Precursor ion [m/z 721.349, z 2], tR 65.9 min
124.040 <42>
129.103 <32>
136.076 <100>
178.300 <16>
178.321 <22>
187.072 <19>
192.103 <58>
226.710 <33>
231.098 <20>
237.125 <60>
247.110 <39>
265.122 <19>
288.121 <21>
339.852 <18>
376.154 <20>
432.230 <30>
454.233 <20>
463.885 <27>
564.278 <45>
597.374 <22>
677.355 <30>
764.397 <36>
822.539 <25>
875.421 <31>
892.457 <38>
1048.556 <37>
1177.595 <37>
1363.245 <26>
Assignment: YTEGVQSLNW(ox)TK
Conf.: 70%
Not ruled out: n/a
Measured neutral mass: 1440.683 Da
Fragment matches:
129.103  y1-H2O
136.076  imm. Y
187.072  EG internal
231.098  TE internal
237.125  a2
247.110  b2-H2O
265.122  b2
288.121  TEG internal
376.154  b3-H2O
432.230  y3-H2O
564.278  y4
677.355  y5
764.397  y6
875.421  y7-NH3
892.457  y7
1048.556  y9
1177.595  y10

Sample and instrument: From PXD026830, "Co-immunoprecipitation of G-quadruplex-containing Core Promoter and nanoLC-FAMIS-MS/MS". The sample was prepared from Homo sapiens. The study asks how G-quadruplex structures in core promoter DNA influence transcription by identifying nuclear proteins that bind a biotin-labeled G4-forming core promoter DNA. Pull-downs with HEK293T nuclear extract were done with or without the G4-stabilizing ligand TMPyP4 (20 µM). Experimental condition: strain: HEK293T; material: nuclear extract; extract: pull-down with biotinylated G4-containing core promoter DNA; treatment: TMPyP4; dose: 20 µM. Protease for the digest: trypsin. MS2 spectra: HCD, acquired on Orbitrap Exploris 480.